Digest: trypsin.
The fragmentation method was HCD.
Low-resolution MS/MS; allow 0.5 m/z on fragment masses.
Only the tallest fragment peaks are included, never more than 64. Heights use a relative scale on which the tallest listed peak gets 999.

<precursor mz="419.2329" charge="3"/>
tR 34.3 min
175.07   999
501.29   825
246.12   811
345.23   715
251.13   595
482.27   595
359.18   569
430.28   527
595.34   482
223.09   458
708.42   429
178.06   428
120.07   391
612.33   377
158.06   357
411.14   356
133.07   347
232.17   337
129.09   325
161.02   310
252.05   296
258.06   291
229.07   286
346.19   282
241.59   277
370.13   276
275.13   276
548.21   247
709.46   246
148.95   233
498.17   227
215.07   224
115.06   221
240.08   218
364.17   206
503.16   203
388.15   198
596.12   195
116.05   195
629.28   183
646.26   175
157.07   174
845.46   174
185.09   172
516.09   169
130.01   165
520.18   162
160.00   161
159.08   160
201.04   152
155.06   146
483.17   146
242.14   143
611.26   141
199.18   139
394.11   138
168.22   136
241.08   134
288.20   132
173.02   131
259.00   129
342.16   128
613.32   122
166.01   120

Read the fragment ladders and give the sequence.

Precursor at m/z 419.2329 and 3+, hence neutral mass 1254.677 Da.

Reading the y ions from the C-terminus, with water plus a proton (19.018) as the start:
y1 175.07: +156.05 = R
y2 232.17: +57.10 = G
y3 345.23: +113.06 = L/I
y4 482.27: +137.04 = H
y5 595.34: +113.07 = L/I
y6 708.42: +113.08 = L/I
y7 845.46: +137.04 = H
What is left from the last y ion to MH+: 410.22 = unidentified residues

b ions read from the N-terminal end; the starting point is a proton (1.007):
b? 411.14: +410.13 = unidentified residues
b? 548.21: +137.07 = H

That gives (410.13 Da)HLLHLGR; these steps do not settle the rest. L = Leu or Ile.

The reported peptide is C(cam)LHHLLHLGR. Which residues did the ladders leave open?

The gap of 410.13 is C(cam)LH, calculated 410.174.
Its calculated mass is 1254.677 Da, and the precursor gives 1254.677.

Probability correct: 99%
Identified fragments: 175.07: y1; 232.17: y2; 345.23: y3; 482.27: y4; 241.59: y4++; 595.34: y5; 708.42: y6; 845.46: y7; 411.14: b3; 548.21: b4; 388.15: b6++; 157.07: y1-H2O; 215.07: y2-NH3; 133.07: a1; 246.12: a2; 520.18: a4; 483.17: y4 isotope; 709.46: y6 isotope